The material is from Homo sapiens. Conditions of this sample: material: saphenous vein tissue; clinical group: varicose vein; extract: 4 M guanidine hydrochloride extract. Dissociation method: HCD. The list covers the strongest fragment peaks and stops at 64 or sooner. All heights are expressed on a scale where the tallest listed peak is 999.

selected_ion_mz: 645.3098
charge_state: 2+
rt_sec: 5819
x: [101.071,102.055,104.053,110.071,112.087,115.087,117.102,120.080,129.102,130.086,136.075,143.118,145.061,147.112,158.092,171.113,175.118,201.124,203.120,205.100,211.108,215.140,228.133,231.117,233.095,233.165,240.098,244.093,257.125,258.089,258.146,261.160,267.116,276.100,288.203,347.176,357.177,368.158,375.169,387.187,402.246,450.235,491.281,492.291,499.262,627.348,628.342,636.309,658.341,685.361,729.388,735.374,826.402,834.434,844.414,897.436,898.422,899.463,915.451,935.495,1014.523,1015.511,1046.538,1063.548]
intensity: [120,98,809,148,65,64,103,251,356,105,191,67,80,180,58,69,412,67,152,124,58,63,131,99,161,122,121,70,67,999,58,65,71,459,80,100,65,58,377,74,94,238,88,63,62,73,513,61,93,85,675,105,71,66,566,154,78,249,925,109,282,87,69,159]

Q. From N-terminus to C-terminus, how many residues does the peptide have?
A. 11 residues.

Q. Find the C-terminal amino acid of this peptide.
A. Arginine, i.e. R.

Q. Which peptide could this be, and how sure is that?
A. (carb)-TMVADTPENLR
P(correct): 99%
Competing matches: none found

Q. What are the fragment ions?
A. 258.089 = b2-H2O; 915.451 = y8; 104.053 = imm. M; 729.388 = y6; 844.414 = y7; 628.342 = y5; 276.100 = b2; 175.118 = y1; 375.169 = b3; 1014.523 = y9; 897.436 = y8-H2O; 203.120 = MV-CO internal; 228.133 = NL internal; 347.176 = a3; 231.117 = MV internal; 102.055 = imm. E; 402.246 = y3; 288.203 = y2; 145.061 = b1; 898.422 = y8-NH3; 387.187 = VADT internal; 826.402 = y7-H2O; 244.093 = EN internal; 171.113 = VA internal; 143.118 = VA-CO internal; 112.087 = imm. R-NH3; 357.177 = ENL internal; 636.309 = prec-H2O^2; 158.092 = y1-NH3

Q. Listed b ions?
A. b1, b2 and b3.

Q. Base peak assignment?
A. The ion b2-H2O gives the peak at m/z 258.089; it corresponds to the first 2 residues (TM), charge 1+ after loss of water.

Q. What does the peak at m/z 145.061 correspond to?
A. The peak at m/z 145.061 belongs to b1, i.e. the first residue (T), charge 1+.